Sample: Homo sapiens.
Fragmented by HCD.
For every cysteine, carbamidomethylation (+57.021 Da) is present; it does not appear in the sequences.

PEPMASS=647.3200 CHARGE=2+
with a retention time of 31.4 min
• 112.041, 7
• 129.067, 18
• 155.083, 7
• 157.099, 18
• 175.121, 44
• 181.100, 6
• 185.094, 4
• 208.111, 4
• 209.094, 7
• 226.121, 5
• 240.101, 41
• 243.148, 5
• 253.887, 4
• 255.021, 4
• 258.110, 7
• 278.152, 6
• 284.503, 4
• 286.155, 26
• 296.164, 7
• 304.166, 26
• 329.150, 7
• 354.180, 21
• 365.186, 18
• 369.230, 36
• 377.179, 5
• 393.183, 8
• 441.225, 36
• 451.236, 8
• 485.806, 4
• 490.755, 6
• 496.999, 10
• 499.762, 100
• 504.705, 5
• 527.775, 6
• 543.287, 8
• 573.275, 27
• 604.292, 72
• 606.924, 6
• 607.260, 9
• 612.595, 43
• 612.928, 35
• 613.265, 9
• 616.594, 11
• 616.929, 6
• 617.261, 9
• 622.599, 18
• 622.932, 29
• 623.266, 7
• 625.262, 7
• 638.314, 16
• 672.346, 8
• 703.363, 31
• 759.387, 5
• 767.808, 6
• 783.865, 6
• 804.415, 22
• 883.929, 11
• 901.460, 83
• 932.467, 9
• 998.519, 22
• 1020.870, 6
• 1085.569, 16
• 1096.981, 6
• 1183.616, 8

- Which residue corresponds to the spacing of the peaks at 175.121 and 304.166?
  The gap amounts to 129.045; the matching residue is glutamate (E) at residue mass 129.043.

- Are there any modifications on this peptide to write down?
  Yes, the following: cyclisation to pyroglutamate on the N-terminus.

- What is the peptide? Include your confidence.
  [Gln->pyro-Glu]-QPSPPTVYHER
P(correct): 99%
Other possibilities: none

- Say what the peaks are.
  175.121 [y1] | 304.166 [y2] | 441.225 [y3] | 604.292 [y4] | 703.363 [y5] | 804.415 [y6] | 901.460 [y7] | 451.236 [y7 2+] | 998.519 [y8] | 499.762 [y8 2+] | 112.041 [b1] | 209.094 [b2] | 393.183 [b4] | 286.155 [y2-H2O] | 490.755 [y8-H2O 2+] | 573.275 [b6-H2O] | 672.346 [b7-H2O] | 181.100 [a2] | 365.186 [a4] | 638.314 [prec-H2O 2+] | 157.099 [internal PS-CO] | 185.094 [internal PS] | 278.152 [internal PPT-H2O] | 296.164 [internal PPT]

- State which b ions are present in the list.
  b1, b2 and b4.

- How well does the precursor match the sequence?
  With a calculated m/z of 647.3148, the error comes to +8.1 ppm.